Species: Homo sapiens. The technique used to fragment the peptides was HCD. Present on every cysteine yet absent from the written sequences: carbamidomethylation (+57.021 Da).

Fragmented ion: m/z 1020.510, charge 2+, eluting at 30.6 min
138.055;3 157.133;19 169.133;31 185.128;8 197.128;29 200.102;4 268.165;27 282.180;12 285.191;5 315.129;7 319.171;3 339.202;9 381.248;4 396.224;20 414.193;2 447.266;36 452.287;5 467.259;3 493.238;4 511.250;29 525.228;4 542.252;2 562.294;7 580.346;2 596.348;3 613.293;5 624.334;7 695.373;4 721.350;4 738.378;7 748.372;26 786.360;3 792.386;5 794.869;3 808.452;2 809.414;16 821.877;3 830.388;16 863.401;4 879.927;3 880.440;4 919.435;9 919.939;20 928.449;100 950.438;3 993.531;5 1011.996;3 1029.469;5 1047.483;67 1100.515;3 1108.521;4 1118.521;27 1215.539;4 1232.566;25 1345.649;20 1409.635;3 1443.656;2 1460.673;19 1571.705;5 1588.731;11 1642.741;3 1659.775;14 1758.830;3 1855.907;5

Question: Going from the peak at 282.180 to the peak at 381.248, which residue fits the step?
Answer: The gap equals 99.068 and corresponds to valine (V), which has a residue mass of 99.068.

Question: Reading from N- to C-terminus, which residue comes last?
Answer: K = lysine.

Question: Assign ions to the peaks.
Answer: 447.266 = y4; 562.294 = y5; 748.372 = y6; 863.401 = y7; 950.438 = y8; 1047.483 = y9; 1118.521 = y10; 1232.566 = y11; 1345.649 = y12; 1460.673 = y13; 1588.731 = y14; 794.869 = y14^2+; 1659.775 = y15; 830.388 = y15^2+; 1758.830 = y16; 879.927 = y16^2+; 1855.907 = y17; 928.449 = y17^2+; 185.128 = b2; 282.180 = b3; 381.248 = b4; 452.287 = b5; 580.346 = b6; 695.373 = b7; 808.452 = b8; 993.531 = b10; 1029.469 = y9-18; 1100.515 = y10-18; 1215.539 = y11-17; 1443.656 = y13-17; 1571.705 = y14-17; 786.360 = y14-17^2+; 1642.741 = y15-17; 821.877 = y15-17^2+; 919.435 = y17-18^2+; 919.939 = y17-17^2+; 157.133 = a2; 1011.996 = precursor-17^2+; 169.133 = internal PV-28; 197.128 = internal PV; 200.102 = internal AQ; 268.165 = internal PVA; 315.129 = internal AQD; 396.224 = internal PVAQ; 511.250 = internal PVAQD; 624.334 = internal PVAQDL

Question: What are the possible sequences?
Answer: AIPVAQDLNAPSDWDSRGK (99%)